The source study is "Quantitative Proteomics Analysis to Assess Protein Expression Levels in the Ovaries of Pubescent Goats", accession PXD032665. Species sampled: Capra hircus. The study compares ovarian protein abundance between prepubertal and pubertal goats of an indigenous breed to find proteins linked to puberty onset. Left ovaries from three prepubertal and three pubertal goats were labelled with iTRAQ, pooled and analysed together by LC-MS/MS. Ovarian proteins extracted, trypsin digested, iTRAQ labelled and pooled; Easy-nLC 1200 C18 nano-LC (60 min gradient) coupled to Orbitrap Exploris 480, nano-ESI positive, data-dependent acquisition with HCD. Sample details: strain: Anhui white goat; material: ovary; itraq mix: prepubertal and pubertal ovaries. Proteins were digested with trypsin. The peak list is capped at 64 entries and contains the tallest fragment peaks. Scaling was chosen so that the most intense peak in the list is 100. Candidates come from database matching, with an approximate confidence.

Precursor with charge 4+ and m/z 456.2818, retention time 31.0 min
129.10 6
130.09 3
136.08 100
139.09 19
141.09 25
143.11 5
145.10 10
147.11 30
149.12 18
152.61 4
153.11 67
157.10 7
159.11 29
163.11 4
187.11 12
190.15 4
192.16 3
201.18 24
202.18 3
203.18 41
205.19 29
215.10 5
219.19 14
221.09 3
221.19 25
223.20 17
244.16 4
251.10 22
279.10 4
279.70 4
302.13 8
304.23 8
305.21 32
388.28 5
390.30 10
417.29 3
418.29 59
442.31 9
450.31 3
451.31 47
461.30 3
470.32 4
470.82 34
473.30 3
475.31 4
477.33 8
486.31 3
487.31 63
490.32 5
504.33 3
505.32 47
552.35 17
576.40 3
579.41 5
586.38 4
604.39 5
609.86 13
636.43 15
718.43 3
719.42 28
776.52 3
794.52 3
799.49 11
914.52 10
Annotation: 451.31 -> y1 | 442.31 -> y2++ | 470.82 -> y3++ | 552.35 -> y4++ | 609.86 -> y5++ | 418.29 -> b1 | 505.32 -> b2 | 604.39 -> b3 | 719.42 -> b4 | 487.31 -> b2-H2O | 586.38 -> b3-H2O | 390.30 -> a1 | 477.33 -> a2 | 576.40 -> a3 | 187.11 -> internal SV | 215.10 -> internal VD | 221.09 -> internal YG | 251.10 -> internal DY-CO | 279.10 -> internal DY | 302.13 -> internal SVD | 490.32 -> internal GK(itraq8) | 136.08 -> imm Y | 305.21 -> tag ion
Best match: (itraq8)-LSVDYGK(itraq8)K(itraq8)
Confidence: confident, 99%
Modified residues: an iTRAQ 8-plex tag on the N-terminus, an iTRAQ 8-plex tag on K7 and an iTRAQ 8-plex tag on K8
Bond coverage: 7 of 7
Residues the ladder does not order: none